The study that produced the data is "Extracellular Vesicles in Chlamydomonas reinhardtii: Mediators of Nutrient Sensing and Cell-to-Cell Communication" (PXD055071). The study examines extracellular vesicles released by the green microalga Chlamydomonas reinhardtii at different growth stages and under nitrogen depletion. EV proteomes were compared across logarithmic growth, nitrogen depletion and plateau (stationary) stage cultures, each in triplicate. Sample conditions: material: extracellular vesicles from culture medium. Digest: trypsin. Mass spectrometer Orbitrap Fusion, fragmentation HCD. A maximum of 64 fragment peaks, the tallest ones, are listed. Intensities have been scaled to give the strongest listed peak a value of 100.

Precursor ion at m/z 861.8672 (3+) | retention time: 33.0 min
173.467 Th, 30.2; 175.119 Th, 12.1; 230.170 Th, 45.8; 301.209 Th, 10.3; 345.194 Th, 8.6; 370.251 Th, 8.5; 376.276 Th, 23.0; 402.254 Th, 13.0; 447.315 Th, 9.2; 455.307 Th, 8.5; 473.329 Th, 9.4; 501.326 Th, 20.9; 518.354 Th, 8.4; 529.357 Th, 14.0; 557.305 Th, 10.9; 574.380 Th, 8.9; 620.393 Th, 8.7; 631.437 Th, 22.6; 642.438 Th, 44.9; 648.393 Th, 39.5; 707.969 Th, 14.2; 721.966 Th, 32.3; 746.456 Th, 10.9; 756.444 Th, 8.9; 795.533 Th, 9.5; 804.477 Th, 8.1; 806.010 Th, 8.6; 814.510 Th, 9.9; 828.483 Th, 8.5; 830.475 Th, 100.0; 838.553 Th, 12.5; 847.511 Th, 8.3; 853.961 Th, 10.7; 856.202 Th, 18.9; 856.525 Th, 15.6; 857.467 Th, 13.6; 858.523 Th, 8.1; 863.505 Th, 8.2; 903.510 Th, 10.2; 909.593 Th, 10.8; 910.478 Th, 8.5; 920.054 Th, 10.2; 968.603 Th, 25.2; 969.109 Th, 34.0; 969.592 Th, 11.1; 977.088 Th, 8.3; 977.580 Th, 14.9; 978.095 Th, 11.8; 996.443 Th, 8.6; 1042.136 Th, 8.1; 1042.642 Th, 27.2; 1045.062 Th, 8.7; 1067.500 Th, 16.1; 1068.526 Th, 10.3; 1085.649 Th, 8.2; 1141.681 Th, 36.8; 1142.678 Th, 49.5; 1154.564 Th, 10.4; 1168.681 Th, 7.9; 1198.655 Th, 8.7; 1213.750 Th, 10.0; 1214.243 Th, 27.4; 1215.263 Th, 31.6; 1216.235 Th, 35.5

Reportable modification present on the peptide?
Yes, it is modified: a TMT 6/10/11-plex tag on the N-terminus, a TMT 6/10/11-plex tag on K9 and a TMT 6/10/11-plex tag on K18.

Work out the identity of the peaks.
376.276 [y1], 447.315 [y2], 518.354 [y3], 631.437 [y4], 746.456 [y5], 1141.681 [y9], 968.603 [y14 2+], 1042.136 [y15 2+], 301.209 [b1], 402.254 [b2], 501.326 [b3], 648.393 [b4], 858.523 [b6], 1085.649 [b8], 721.966 [b9 2+], 806.010 [b11 2+], 977.088 [b14 2+], 473.329 [a3], 856.202 [precursor-NH3 3+], 795.533 [PLVQK[TMT6plex] internal], 230.170 [tag ion], 969.109 [y14 2+ 13C], 1142.678 [y9 13C]

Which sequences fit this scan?
[TMT6plex]-ATVFPLVQK[TMT6plex]PALNDLAAK[TMT6plex]
Assignment confidence: secure, 99%
Could also be: none